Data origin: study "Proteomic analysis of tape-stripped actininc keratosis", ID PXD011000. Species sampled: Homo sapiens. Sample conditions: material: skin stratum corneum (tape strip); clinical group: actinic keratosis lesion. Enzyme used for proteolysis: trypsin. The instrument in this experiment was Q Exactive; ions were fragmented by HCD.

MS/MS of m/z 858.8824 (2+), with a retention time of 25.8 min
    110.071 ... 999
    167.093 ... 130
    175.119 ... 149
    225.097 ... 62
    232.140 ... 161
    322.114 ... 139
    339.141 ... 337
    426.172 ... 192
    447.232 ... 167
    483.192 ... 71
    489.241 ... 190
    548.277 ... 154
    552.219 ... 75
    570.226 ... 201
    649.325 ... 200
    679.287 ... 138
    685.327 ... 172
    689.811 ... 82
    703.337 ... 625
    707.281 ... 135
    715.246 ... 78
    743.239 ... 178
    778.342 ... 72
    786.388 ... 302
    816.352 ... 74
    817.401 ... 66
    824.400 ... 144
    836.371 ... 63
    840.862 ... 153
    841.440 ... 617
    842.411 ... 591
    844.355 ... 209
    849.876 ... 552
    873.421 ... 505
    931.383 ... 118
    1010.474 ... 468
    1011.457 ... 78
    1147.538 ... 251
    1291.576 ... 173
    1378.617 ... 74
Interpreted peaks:
175.119 → y1+
232.140 → y2+
447.232 → y4+
548.277 → y5+
649.325 → y6+
786.388 → y7+
873.421 → y8+
1010.474 → y9+
1147.538 → y10+
1291.576 → y12+
1378.617 → y13+
689.811 → y13++
339.141 → b3+
426.172 → b4+
483.192 → b5+
570.226 → b6+
707.281 → b7+
844.355 → b8+
931.383 → b9+
679.287 → b13++
778.342 → y15-NH3++
552.219 → b6-H2O+
816.352 → a8+
849.876 → precursor-H2O++
225.097 → int. HS
110.071 → immonium H
Match: [Carbamidomethyl]-SGHSGSHHSHTTSQGR
Posterior probability: 70%
Other possibilities: SGH[Carbamidomethyl]SGSHHSHTTSQGR, probability 5%
The peaks do not settle the modification site.